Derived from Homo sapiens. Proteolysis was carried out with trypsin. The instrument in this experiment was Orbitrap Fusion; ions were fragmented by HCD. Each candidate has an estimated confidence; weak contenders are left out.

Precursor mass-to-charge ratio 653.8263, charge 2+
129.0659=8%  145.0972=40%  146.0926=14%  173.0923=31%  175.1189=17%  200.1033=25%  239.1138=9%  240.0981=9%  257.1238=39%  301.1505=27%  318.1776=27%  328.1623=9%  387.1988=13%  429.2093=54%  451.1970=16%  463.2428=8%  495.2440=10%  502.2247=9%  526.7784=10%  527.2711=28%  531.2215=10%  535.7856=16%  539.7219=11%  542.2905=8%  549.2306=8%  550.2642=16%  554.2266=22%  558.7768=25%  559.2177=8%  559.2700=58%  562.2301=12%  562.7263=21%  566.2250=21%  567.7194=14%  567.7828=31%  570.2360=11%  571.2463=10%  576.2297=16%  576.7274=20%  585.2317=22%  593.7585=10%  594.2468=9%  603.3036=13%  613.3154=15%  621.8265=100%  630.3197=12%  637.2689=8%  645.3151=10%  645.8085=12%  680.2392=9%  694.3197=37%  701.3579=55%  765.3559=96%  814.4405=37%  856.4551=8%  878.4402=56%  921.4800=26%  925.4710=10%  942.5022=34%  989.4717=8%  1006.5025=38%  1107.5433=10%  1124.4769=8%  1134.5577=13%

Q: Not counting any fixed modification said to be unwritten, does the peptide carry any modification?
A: Reportable modification: yes; oxidation on M9.

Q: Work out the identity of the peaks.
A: 621.8265 is precursor-CH4SO 2+, 765.3559 is y6, 559.2700 is y9-NH3 2+, 878.4402 is y7, 701.3579 is y6-CH4SO, 429.2093 is b4, 145.0972 is a2, 257.1238 is QQ internal, 1006.5025 is y8, 814.4405 is y7-CH4SO, 694.3197 is y5, 942.5022 is y8-CH4SO, 567.7828 is y9 2+, 173.0923 is b2, 301.1505 is b3, 558.7768 is y9-H2O 2+, 200.1033 is AQ internal, 566.2250 is y4, 175.1189 is y1, 535.7856 is y9-CH4SO 2+, 451.1970 is y3, 603.3036 is y10 2+, 387.1988 is y3-CH4SO, 1134.5577 is y9, 630.3197 is y5-CH4SO, 645.3151 is precursor-NH3 2+, 495.2440 is y8-NH3 2+, 328.1623 is AQQ internal, 502.2247 is y4-CH4SO, 856.4551 is b8, 542.2905 is b5, 989.4717 is y8-NH3

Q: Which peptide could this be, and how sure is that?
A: TAQQIAKDM(ox)ER
Confidence in the match: high
Runners-up: n/a

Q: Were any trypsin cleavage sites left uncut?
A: The number of missed sites is 1: after K7.

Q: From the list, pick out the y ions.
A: y1, y3, y4, y5, y6, y7, y8, y9 and y10.

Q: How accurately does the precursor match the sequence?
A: The error is +2.6 ppm, given a calculated m/z of 653.8246.